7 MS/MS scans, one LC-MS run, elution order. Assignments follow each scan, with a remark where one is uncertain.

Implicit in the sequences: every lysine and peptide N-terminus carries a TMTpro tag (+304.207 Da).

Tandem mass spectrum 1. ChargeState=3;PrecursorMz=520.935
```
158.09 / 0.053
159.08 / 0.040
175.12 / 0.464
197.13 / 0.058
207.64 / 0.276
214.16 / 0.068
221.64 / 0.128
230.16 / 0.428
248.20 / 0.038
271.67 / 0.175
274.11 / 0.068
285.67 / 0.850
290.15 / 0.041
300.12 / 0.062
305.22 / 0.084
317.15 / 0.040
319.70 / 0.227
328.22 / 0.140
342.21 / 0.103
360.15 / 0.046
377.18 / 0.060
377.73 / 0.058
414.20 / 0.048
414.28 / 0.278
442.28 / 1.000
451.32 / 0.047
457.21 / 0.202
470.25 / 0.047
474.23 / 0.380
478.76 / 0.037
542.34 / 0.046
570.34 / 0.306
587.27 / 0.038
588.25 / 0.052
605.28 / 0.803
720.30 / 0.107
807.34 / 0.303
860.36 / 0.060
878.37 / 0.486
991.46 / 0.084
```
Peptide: HQIASDMPSDR
Confidence: 99%
Bonds covered: 10 of 10 | Organism: Mus musculus | Observed mass: 1559.783 Da | Order not fixed by the main ion series: none
Interpreted peaks: 175.12 y1 | 290.15 y2 | 377.18 y3 | 474.23 y4 | 605.28 y5 | 720.30 y6 | 807.34 y7 | 878.37 y8 | 991.46 y9 | 442.28 b1 | 221.64 b1²⁺ | 570.34 b2 | 285.67 b2²⁺ | 342.21 b3²⁺ | 377.73 b4²⁺ | 478.76 b6²⁺ | 158.09 y1-NH3 | 360.15 y3-NH3 | 457.21 y4-NH3 | 587.27 y5-H2O | 588.25 y5-NH3 | 860.36 y8-H2O | 470.25 b6-NH3²⁺ | 414.28 a1 | 542.34 a2 | 159.08 internal AS | 274.11 internal ASD | 300.12 internal PSD | 305.22 cleaved tag

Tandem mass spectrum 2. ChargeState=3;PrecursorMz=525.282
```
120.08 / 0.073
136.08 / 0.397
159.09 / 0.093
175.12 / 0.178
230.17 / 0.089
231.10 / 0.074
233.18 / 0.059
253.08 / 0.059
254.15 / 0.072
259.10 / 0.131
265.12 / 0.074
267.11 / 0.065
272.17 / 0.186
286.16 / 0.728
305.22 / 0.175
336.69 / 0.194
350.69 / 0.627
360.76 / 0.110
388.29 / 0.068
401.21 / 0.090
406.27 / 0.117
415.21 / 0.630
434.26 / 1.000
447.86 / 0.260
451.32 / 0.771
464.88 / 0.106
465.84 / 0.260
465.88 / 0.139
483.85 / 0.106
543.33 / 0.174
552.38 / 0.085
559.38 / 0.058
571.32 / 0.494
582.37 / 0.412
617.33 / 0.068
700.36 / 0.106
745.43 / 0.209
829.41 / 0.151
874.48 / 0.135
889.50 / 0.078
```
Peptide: EHEEYMK
Confidence: 99%
Bonds covered: 6 of 6 | Organism: Mus musculus | Observed mass: 1572.824 Da | Order not fixed by the main ion series: none
Interpreted peaks: 451.32 y1 | 582.37 y2 | 745.43 y3 | 874.48 y4 | 434.26 b1 | 571.32 b2 | 286.16 b2²⁺ | 700.36 b3 | 350.69 b3²⁺ | 829.41 b4 | 415.21 b4²⁺ | 406.27 a1 | 543.33 a2 | 231.10 internal EE-CO | 259.10 internal EE | 267.11 internal HE | 136.08 imm. Y | 305.22 cleaved tag

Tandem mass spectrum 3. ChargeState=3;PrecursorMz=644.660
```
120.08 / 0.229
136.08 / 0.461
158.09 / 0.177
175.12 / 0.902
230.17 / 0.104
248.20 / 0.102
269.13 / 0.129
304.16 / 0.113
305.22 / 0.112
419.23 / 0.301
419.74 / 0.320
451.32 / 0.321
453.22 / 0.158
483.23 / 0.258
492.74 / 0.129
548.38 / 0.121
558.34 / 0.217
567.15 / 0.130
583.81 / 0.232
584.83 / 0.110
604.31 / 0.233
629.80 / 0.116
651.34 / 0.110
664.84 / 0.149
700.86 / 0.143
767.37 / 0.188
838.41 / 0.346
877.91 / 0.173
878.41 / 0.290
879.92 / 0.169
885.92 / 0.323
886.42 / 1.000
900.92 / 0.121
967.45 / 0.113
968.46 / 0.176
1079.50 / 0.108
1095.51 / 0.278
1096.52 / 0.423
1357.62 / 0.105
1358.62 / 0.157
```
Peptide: GGRFDQEAYAQTER
Confidence: 99%
Bonds covered: 8 of 13 | Organism: Mus musculus | Observed mass: 1930.958 Da | Order not fixed by the main ion series: G1-R3, F4-D5, A10-T12
Interpreted peaks: 175.12 y1 | 304.16 y2 | 604.31 y5 | 767.37 y6 | 838.41 y7 | 967.45 y8 | 1095.51 y9 | 1357.62 y11 | 419.23 b5²⁺ | 664.84 b9²⁺ | 158.09 y1-NH3 | 558.34 b3-NH3 | 120.08 imm. F | 136.08 imm. Y | 305.22 cleaved tag | 419.74 b5²⁺ 13C | 1358.62 y11 13C

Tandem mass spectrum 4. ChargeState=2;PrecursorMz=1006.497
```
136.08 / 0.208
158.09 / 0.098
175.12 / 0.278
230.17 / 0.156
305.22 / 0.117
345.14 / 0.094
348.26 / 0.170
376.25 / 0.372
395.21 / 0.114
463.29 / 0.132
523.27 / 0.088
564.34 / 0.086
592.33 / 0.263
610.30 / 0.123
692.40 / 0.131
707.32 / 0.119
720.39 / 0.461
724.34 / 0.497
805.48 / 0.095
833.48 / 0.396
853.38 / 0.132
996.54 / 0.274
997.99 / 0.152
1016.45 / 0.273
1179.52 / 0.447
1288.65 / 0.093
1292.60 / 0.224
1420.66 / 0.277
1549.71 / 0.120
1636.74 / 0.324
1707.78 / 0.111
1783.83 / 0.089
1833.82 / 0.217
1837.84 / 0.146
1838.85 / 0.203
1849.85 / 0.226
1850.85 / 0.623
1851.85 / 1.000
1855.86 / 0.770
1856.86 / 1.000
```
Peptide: ASEQIYYENSQGYR
Confidence: 99%
Bonds covered: 12 of 13 | Organism: Mus musculus | Observed mass: 2010.979 Da | Order not fixed by the main ion series: G12-Y13
Interpreted peaks: 175.12 y1 | 395.21 y3 | 523.27 y4 | 610.30 y5 | 724.34 y6 | 853.38 y7 | 1016.45 y8 | 1179.52 y9 | 1292.60 y10 | 1420.66 y11 | 1549.71 y12 | 1636.74 y13 | 376.25 b1 | 463.29 b2 | 592.33 b3 | 720.39 b4 | 833.48 b5 | 996.54 b6 | 1288.65 b8 | 158.09 y1-NH3 | 707.32 y6-NH3 | 348.26 a1 | 564.34 a3 | 692.40 a4 | 805.48 a5 | 997.99 parent-NH3²⁺ | 345.14 internal SEQ | 136.08 imm. Y | 305.22 cleaved tag

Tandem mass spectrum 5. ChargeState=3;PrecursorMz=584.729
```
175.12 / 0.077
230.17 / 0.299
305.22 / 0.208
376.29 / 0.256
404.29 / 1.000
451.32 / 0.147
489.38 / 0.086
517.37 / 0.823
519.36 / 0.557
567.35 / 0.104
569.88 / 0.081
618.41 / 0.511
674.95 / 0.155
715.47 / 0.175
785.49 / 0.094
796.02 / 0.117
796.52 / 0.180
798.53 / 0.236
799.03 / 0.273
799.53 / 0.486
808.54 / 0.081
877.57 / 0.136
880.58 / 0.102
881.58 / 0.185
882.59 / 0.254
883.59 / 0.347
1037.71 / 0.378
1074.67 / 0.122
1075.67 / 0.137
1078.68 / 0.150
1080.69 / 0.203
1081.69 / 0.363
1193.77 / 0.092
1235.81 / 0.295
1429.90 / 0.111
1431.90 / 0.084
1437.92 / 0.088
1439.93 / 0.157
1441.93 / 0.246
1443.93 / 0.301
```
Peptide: VIPTPGKK
Confidence: 99%
Bonds covered: 5 of 7 | Organism: Mus musculus | Observed mass: 1751.165 Da | Order not fixed by the main ion series: P5-K7
Interpreted peaks: 451.32 y1 | 1037.71 y4 | 519.36 y4²⁺ | 569.88 y5²⁺ | 1235.81 y6 | 618.41 y6²⁺ | 674.95 y7²⁺ | 404.29 b1 | 517.37 b2 | 715.47 b4 | 376.29 a1 | 489.38 a2 | 785.49 internal PTPGK | 305.22 cleaved tag

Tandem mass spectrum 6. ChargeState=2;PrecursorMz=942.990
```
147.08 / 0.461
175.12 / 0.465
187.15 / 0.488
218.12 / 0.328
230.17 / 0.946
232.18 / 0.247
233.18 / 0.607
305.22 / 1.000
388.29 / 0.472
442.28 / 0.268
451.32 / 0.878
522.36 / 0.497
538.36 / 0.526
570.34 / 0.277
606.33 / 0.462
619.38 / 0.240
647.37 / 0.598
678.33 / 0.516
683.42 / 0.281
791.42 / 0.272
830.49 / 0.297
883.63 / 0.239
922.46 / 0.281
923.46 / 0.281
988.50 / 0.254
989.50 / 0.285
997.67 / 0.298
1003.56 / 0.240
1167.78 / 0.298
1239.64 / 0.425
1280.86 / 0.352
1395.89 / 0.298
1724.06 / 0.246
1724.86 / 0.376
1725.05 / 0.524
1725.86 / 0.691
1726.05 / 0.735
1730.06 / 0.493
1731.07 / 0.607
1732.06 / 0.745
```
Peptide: EEDIMYYDAK
Confidence: 99%
Bonds covered: 5 of 9 | Organism: Mus musculus | Observed mass: 1883.965 Da | Order not fixed by the main ion series: E1-D3, Y6-D8
Interpreted peaks: 451.32 y1 | 522.36 y2 | 678.33 b3 | 791.42 b4 | 922.46 b5 | 619.38 y3-H2O | 305.22 cleaved tag | 923.46 b5 13C

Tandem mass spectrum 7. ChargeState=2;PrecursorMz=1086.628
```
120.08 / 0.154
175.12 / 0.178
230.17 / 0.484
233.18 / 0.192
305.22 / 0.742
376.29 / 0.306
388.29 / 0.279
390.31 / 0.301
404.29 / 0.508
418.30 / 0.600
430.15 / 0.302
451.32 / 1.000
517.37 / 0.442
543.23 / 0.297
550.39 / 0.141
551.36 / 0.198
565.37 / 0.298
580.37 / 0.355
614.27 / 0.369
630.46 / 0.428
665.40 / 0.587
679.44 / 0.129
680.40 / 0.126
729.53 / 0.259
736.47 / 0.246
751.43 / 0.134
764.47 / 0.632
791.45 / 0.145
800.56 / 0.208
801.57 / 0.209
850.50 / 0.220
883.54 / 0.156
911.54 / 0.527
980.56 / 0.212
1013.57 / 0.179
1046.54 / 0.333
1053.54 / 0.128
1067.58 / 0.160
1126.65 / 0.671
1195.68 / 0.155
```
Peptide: WNSVFDQLTQVVK
Confidence: 80%
Alternative assignments: another sequence or form - 20%
Observed mass: 2171.241 Da
Interpreted peaks: 451.32 y1 | 550.39 y2 | 791.45 b4 | 1053.54 b6 | 551.36 y7-H2O²⁺ | 120.08 imm. F | 305.22 cleaved tag

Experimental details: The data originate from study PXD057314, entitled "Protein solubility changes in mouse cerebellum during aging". The sample is from Mus musculus. Conditions of this sample: run type: fraction series; material: cerebellum; fraction: 42. The protease used was trypsin. The spectra come from Orbitrap Exploris 480, and fragmentation was by HCD.